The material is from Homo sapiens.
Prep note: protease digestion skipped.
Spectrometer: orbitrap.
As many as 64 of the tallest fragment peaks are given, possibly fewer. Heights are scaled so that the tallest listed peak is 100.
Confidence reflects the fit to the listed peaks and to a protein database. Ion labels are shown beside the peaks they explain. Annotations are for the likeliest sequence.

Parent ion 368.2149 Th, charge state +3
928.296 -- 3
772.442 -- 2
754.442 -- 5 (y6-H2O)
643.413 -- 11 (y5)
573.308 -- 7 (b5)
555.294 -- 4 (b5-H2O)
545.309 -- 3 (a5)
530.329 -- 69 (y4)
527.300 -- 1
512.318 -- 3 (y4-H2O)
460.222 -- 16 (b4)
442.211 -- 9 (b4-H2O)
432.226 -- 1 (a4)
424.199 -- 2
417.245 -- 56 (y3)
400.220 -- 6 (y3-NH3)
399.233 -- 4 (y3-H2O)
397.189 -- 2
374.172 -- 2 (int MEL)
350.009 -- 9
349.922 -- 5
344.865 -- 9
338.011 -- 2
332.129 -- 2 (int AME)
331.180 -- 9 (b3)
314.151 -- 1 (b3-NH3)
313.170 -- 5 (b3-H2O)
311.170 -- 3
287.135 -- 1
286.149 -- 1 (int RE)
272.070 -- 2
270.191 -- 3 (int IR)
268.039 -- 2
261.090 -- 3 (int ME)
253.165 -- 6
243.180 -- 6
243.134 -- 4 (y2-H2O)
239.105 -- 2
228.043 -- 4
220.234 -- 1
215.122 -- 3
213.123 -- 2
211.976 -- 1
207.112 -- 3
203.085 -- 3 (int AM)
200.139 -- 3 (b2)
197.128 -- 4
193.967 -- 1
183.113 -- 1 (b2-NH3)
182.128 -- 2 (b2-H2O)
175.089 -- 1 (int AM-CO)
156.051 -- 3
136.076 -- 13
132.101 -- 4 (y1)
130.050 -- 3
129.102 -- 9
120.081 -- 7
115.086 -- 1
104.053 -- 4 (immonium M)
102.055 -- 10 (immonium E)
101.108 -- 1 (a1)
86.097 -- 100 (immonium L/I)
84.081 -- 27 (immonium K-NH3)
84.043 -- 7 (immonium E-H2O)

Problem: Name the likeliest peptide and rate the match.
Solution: KAMELIREL
Estimated probability: 0.99

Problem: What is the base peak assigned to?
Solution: The signal at m/z 86.097 is annotated immonium L/I: the immonium ion of leucine or isoleucine.

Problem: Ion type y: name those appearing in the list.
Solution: y1, y3, y4 and y5.

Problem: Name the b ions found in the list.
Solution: b2, b3, b4 and b5.